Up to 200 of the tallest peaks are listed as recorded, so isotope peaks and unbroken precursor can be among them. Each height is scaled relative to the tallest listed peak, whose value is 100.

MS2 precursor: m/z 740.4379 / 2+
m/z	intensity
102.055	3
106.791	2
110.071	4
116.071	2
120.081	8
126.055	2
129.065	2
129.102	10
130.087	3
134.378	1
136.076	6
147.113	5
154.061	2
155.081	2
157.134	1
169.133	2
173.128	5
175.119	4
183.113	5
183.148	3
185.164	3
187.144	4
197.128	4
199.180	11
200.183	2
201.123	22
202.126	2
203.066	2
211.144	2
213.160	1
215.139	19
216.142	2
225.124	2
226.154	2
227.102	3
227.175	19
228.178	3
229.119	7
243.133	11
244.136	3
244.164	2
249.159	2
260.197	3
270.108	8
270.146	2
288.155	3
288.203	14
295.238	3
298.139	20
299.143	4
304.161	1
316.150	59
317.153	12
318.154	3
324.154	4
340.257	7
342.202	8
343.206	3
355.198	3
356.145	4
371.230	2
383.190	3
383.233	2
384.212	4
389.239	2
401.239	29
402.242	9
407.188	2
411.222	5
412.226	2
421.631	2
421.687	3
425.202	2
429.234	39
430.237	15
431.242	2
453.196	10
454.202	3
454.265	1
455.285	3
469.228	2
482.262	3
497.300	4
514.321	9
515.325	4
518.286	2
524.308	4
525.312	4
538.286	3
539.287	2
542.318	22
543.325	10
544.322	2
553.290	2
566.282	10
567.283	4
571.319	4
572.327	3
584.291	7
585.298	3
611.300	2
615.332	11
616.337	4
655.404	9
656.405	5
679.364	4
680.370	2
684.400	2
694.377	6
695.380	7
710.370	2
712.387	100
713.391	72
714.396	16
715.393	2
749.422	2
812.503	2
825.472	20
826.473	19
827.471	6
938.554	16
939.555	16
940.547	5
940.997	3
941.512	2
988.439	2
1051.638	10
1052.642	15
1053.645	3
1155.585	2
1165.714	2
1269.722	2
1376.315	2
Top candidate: LSDIIIIPPEELK (99%)
Mods: none
Formula: C69H118N14O21
Calculated monoisotopic mass: 1478.8596 Da
Precursor error: +1.1 ppm
Share of listed intensity explained: 79%
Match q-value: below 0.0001
Ions assigned: 102.055 imm. E, 129.102 y1-H2O, 130.087 y1-NH3, 147.113 y1, 173.128 a2, 183.113 b2-H2O, 183.148 IP-CO internal, 199.180 II-CO internal, 200.183 II-CO internal+i, 201.123 b2, 202.126 b2+i, 203.066 SD internal, 211.144 IP internal, 215.139 EL-CO internal, 216.142 EL-CO internal+i, 225.124 EL-H2O internal, 227.102 PE internal, 227.175 II internal, 228.178 II internal+i, 229.119 DI internal, 243.133 EL internal, 244.136 EL internal+i, 260.197 y2, 288.155 a3, 298.139 b3-H2O, 299.143 b3-H2O+i, 316.150 b3, 317.153 b3+i, 318.154 b3+2i, 324.154 PPE internal, 340.257 III internal, 342.202 DII internal, 343.206 DII internal+i, 356.145 PEE internal, 371.230 y3-H2O, 389.239 y3, 401.239 a4, 402.242 a4+i, 411.222 b4-H2O, 412.226 b4-H2O+i, 429.234 b4, 430.237 b4+i, 431.242 b4+2i, 453.196 PPEE internal, 454.202 PPEE internal+i, 455.285 DIII internal, 469.228 PEEL internal, 514.321 a5, 515.325 a5+i, 518.286 y4, 524.308 b5-H2O, 542.318 b5, 543.325 b5+i, 566.282 PPEEL internal, 567.283 PPEEL internal+i, 615.332 y5, 616.337 y5+i, 655.404 b6, 656.405 b6+i, 694.377 y6-H2O, 712.387 y6, 713.391 y6+i, 714.396 y6+2i, 715.393 y6+3i, 825.472 y7, 826.473 y7+i, 827.471 y7+2i, 938.554 y8, 939.555 y8+i, 1051.638 y9

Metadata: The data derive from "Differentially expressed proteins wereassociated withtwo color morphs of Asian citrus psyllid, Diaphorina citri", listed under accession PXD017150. The specimen is from Diaphorina citri. Proteolysis: trypsin. Mass spectrometer: Q Exactive.